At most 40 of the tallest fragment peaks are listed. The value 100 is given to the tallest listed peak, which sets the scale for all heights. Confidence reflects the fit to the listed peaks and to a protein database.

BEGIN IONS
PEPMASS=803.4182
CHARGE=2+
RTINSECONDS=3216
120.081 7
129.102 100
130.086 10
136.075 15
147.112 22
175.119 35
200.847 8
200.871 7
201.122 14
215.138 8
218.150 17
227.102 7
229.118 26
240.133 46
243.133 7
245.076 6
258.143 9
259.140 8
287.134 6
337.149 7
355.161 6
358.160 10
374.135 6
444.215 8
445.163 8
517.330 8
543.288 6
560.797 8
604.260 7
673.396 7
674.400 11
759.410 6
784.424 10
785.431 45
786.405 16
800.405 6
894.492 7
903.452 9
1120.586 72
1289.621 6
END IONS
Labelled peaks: y1 at 147.112; y2 at 218.150; y5 at 517.330; y8 at 894.492; y10 at 1120.586; y10^2+ at 560.797; b2 at 229.118; b3 at 358.160; b11 at 1289.621; y1-H2O at 129.102; y1-NH3 at 130.086; a2 at 201.122; internal PETFE at 604.260; Imm-F at 120.081
Assignment: LDEKPETFESLVAK
How sure: 99%
Formula: C72H116N16O25 | Calculated monoisotopic mass: 1604.8298 Da | Cleavages seen: 8 of 13 | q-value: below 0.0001 | Organism: Mus musculus

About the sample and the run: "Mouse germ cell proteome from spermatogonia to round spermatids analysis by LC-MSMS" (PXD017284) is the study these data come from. Material from Mus musculus was analysed. Conditions of this sample: material: male germ cells; time: round spermatids; fraction: fraction 1. Peptides were generated by digestion with trypsin. Instrument: Q Exactive HF; fragmentation: HCD.